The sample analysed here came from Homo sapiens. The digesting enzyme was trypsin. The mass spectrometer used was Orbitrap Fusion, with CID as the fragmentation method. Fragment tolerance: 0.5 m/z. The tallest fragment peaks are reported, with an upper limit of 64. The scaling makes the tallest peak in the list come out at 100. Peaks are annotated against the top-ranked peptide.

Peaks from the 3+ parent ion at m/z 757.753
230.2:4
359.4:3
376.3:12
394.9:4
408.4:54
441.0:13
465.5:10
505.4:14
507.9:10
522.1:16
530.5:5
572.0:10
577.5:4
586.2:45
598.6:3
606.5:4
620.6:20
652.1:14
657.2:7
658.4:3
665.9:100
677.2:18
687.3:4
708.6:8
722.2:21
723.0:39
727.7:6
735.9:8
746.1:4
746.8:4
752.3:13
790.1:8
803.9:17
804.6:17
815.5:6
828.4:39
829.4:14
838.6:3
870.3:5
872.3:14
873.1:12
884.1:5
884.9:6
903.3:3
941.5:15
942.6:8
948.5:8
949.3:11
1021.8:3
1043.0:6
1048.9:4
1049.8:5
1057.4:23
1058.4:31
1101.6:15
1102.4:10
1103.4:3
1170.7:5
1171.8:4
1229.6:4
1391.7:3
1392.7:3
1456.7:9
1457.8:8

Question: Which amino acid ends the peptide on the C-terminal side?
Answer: Lysine (K)

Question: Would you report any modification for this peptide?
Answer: Yes, namely a TMT 6/10/11-plex tag on the N-terminus, a TMT 6/10/11-plex tag on K1, carbamidomethylation on C7, carbamidomethylation on C10 and a TMT 6/10/11-plex tag on K12.

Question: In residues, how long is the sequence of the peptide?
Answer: Residues: 12.

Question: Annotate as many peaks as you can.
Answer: 376.3 y1, 505.4 y2, 828.4 y4, 941.5 y5, 1101.6 y6, 1229.6 y7, 1456.7 y9, 815.5 b3, 408.4 b3++, 465.5 b4++, 522.1 b5++, 1170.7 b6, 586.2 b6++, 665.9 b7++, 722.2 b8++, 803.9 b9++, 884.1 b10++, 948.5 b11++, 829.4 y4 iso1, 942.6 y5 iso1, 1102.4 y6 iso1, 1171.8 b6 iso1, 1457.8 y9 iso1

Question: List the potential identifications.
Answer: [+229.1629]-K[+229.1629]LDNLQC[+57.0215]LYC[+57.0215]EK[+229.1629]
Conf.: 99%